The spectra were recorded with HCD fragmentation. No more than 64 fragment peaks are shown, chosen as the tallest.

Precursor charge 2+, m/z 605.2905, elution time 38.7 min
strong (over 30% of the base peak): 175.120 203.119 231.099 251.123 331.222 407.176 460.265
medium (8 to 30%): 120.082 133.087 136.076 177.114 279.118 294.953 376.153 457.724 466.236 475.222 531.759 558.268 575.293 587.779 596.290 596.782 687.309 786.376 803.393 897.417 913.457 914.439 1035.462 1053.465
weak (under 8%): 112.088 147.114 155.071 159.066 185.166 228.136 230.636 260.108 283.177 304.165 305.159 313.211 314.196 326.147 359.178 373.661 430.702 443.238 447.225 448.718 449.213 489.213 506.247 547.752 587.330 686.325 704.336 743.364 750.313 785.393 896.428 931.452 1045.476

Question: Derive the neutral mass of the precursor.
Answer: With 1.00728 as the proton mass, (m/z − 1.00728) × 2 = 1208.566 Da.

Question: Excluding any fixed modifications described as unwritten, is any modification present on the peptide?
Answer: No modification to report.

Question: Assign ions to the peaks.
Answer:
175.120  y1
331.222  y2
460.265  y3
575.293  y4
704.336  y5
466.236  y7++
531.759  y8++
279.118  b2
407.176  b3
506.247  b4
750.313  b6
1035.462  b8
313.211  y2-H2O
314.196  y2-NH3
443.238  y3-NH3
558.268  y4-NH3
686.325  y5-H2O
687.309  y5-NH3
785.393  y6-H2O
786.376  y6-NH3
913.457  y7-H2O
914.439  y7-NH3
457.724  y7-NH3++
1045.476  y8-NH3
489.213  b4-NH3
251.123  a2
596.290  p-H2O++
596.782  p-NH3++
228.136  internal QV
260.108  internal MQ
359.178  internal MQV
112.088  imm. R-NH3
120.082  imm. F

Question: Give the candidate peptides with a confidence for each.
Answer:
1. FMQVEDERR, probability 99%

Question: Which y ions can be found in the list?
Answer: y1, y2, y3, y4, y5, y7 and y8.

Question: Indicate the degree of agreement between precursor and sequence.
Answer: The theoretical m/z is 605.2877, which gives an error of +4.7 ppm.